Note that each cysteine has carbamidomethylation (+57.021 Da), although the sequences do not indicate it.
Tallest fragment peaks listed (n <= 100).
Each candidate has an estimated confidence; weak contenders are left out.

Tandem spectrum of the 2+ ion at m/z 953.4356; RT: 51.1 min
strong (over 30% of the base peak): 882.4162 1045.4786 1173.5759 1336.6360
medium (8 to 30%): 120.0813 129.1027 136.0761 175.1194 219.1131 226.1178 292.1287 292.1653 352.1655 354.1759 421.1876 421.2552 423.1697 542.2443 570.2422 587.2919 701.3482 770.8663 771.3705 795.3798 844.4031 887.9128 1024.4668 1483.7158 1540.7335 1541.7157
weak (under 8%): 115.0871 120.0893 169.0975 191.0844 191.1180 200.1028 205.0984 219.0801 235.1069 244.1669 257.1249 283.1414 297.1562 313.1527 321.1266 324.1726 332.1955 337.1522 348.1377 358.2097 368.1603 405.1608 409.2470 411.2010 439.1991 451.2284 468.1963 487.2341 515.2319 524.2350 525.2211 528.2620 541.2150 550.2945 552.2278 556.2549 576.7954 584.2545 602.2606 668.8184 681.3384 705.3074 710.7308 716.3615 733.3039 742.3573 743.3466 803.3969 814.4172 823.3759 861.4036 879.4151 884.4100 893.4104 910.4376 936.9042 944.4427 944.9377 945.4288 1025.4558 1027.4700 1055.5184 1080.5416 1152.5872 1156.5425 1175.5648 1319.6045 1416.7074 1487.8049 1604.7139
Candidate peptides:
- MSFGFYKYSNMEFVR	0.99
Modified residues: none | Mass error: -1.2 ppm | Organism: Homo sapiens | Neutral mass: 1904.857 Da
Ion assignments:
* 1045.4786 = y8
* 1173.5759 = y9
* 1336.6360 = y10
* 882.4162 = y7
* 120.0813 = imm(F)
* 136.0761 = imm(Y)
* 844.4031 = y13^2
* 887.9128 = y14^2
* 421.2552 = y3
* 542.2443 = a5
* 175.1194 = y1
* 1540.7335 = y12
* 292.1653 = int YK
* 1024.4668 = b8
* 771.3705 = y12^2+i
* 292.1287 = int SFG
* 352.1655 = int FGF
* 587.2919 = y9^2
* 1483.7158 = y11
* 423.1697 = b4
* 770.8663 = y12^2
* 795.3798 = y6
* 570.2422 = b5
* 668.8184 = y10^2
* 550.2945 = y4
* 348.1377 = b3-H2O
* 439.1991 = int SFGF
* 191.0844 = a2
* 219.0801 = b2
* 1319.6045 = y10-NH3
* 944.9377 = precursor-NH3^2
* 368.1603 = int GFY
* 681.3384 = y5
* 742.3573 = y11^2
* 944.4427 = precursor-H2O^2
* 733.3039 = b6
* 861.4036 = b7
* 1156.5425 = y9-NH3
* 879.4151 = y14-NH3^2
* 552.2278 = b5-H2O
* 405.1608 = b4-H2O
* 235.1069 = int SF
* 205.0984 = int FG
* 1027.4700 = y8-H2O
* 705.3074 = a6
* 556.2549 = b9^2
* 515.2319 = int FGFY

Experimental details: Organism(s): Homo sapiens. Peptides were generated by digestion with trypsin. The experiment used HCD for fragmentation.